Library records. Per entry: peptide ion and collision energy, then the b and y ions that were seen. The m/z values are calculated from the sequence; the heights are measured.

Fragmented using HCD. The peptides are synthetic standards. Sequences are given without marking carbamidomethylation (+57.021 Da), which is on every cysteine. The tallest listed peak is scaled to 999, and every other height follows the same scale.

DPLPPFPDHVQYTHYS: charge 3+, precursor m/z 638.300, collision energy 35
[1246.549, 62] <y10>
[1034.469, 44] <y8>
[904.426, 8] <b15++>
[897.410, 35] <y7>
[798.342, 68] <y6>
[794.365, 528] <y13++>
[745.839, 186] <y12++>
[697.312, 90] <y11++>
[670.283, 66] <y5>
[623.778, 290] <y10++>
[575.252, 19] <y9++>
[517.738, 46] <y8++>
[508.745, 6] <b9++>
[507.220, 87] <y4>
[449.209, 44] <y7++>
[423.224, 56] <b4>
[406.172, 254] <y3>
[326.171, 423] <b3>
[269.113, 195] <y2>
[213.087, 999] <b2>
[106.050, 44] <y1>

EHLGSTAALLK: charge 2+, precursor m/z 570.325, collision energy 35
[880.452, 91] <b9>
[873.540, 442] <y9>
[767.368, 227] <b8>
[760.456, 559] <y8>
[703.435, 65] <y7>
[696.331, 129] <b7>
[625.294, 58] <b6>
[524.246, 92] <b5>
[505.803, 203] <y10++>
[444.318, 75] <y4>
[384.188, 41] <b8++>
[380.193, 326] <b3>
[373.281, 117] <y3>
[267.109, 999] <b2>
[260.197, 264] <y2>
[147.113, 518] <y1>

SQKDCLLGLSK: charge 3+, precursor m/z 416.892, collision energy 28
[905.476, 53] <y8>
[902.440, 15] <b8>
[845.419, 5] <b7>
[790.449, 26] <y7>
[732.334, 279] <b6>
[630.419, 53] <y6>
[619.250, 299] <b5>
[581.318, 24] <y10++>
[459.220, 56] <b4>
[404.250, 999] <y4>
[395.728, 5] <y7++>
[366.671, 46] <b6++>
[347.229, 93] <y3>
[310.129, 85] <b5++>
[259.171, 69] <y5++>
[234.145, 407] <y2>
[230.114, 10] <b4++>
[216.098, 105] <b2>
[202.629, 6] <y4++>
[147.113, 117] <y1>

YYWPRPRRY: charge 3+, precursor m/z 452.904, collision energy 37
[597.320, 259] <y8++>
[515.788, 274] <y7++>
[422.749, 260] <y6++>
[338.182, 107] <y2>
[182.081, 999] <y1>

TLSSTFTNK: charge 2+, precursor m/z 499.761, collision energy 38
[897.468, 71] <y8>
[784.384, 697] <y7>
[697.352, 147] <y6>
[610.320, 196] <y5>
[509.272, 269] <y4>
[449.237, 72] <y8++>
[362.203, 579] <y3>
[261.156, 562] <y2>
[215.139, 590] <b2>
[147.113, 999] <y1>

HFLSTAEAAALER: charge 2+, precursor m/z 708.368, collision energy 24
[1278.669, 209] <y12>
[1241.616, 23] <b12>
[1131.600, 788] <y11>
[1018.516, 403] <y10>
[999.489, 20] <b10>
[931.484, 149] <y9>
[928.452, 27] <b9>
[857.415, 32] <b8>
[830.437, 124] <y8>
[786.378, 47] <b7>
[759.400, 104] <y7>
[657.336, 43] <b6>
[639.838, 39] <y12++>
[630.357, 93] <y6>
[586.298, 41] <b5>
[566.304, 4] <y11++>
[559.320, 44] <y5>
[500.248, 5] <b10++>
[488.283, 38] <y4>
[485.251, 70] <b4>
[464.730, 6] <b9++>
[417.246, 23] <y3>
[398.219, 225] <b3>
[380.203, 197] <y7++>
[304.162, 18] <y2>
[285.135, 999] <b2>
[175.119, 80] <y1>

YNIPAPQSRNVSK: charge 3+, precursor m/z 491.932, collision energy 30
[1083.591, 50] <y10>
[986.538, 52] <y9>
[915.501, 326] <y8>
[818.448, 39] <y7>
[690.389, 49] <y6>
[655.862, 34] <y12++>
[598.841, 152] <y11++>
[542.299, 999] <y10++>
[493.773, 211] <y9++>
[458.254, 904] <y8++>
[409.728, 8] <y7++>
[391.198, 46] <b3>
[278.114, 809] <b2>
[234.145, 64] <y2>
[147.113, 55] <y1>